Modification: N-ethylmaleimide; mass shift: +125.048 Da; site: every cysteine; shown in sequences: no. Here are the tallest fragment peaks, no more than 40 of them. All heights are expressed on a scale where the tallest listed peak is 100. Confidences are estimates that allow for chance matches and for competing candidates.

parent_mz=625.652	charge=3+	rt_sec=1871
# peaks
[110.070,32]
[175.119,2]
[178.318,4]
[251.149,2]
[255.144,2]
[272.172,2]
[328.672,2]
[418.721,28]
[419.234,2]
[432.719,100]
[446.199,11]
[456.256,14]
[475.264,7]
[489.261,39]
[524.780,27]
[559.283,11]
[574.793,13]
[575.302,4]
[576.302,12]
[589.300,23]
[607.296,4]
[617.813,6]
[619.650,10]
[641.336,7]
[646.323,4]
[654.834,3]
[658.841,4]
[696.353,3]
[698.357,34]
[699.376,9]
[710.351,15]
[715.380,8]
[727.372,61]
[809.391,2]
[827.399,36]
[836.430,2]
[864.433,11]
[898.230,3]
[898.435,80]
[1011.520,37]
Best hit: SRSDIPAHLAEGGQPSPR (0.99)
Mods: none; Formula: C78H127N27O27; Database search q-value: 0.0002; From protein: Mitochondrial protein Pet127-domain containing protein (FGENESH: predicted gene_5.397, A0A0K3CIE5); Organism: Rhodotorula toruloides; Measured neutral mass: 1873.934 Da; Stretches of unproven order: S1-D4, P15-S16
Assigned peaks: immonium H (110.070) | y1+ (175.119) | internal HL (251.149) | y2-NH3+ (255.144) | y2+ (272.172) | b6++ (328.672) | b8++ (432.719) | b4+ (446.199) | y4+ (456.256) | b9++ (489.261) | b10++ (524.780) | b5+ (559.283) | y11++ (574.793) | b11++ (589.300) | b12++ (617.813) | precursor-H2O+++ (619.650) | y6+ (641.336) | b13++ (646.323) | y13++ (658.841) | y7+ (698.357) | a7+ (699.376) | b14++ (710.351) | y14++ (715.380) | b7+ (727.372) | y8-H2O+ (809.391) | y8+ (827.399) | b8+ (864.433) | y9+ (898.435) | y10+ (1011.520)

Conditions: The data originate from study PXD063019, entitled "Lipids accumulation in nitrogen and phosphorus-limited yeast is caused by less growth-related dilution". Organisms in this study: Yarrowia lipolytica and Rhodotorula toruloides. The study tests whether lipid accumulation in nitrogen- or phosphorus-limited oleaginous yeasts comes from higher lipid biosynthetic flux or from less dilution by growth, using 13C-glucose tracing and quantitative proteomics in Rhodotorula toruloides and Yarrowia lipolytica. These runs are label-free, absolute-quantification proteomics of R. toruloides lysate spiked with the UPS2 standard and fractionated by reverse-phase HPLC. Sample details: strain: IFO0880; material: cells; method: label-free data-dependent acquisition, Orbitrap Fusion Lumos. For digestion, trypsin was used. Fragment ions were generated by HCD.